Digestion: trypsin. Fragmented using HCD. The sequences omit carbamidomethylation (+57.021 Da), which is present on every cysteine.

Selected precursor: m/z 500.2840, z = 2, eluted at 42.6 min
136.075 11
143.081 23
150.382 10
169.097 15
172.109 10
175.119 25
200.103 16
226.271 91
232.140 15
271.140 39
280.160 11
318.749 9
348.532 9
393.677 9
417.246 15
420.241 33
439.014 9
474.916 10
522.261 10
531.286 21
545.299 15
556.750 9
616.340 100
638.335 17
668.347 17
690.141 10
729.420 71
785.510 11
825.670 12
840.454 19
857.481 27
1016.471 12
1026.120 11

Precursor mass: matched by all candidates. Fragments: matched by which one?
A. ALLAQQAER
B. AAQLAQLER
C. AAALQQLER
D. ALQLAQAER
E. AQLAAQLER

Best fit: B

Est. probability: 0.99
Explained peaks: 143.08 b2, 172.11 int. AQ-CO, 175.12 y1, 200.10 int. AQ, 271.14 b3, 417.25 y3, 420.24 y7-H2O 2+, 545.30 y4, 616.34 y5, 729.42 y6, 840.45 y7-NH3, 857.48 y7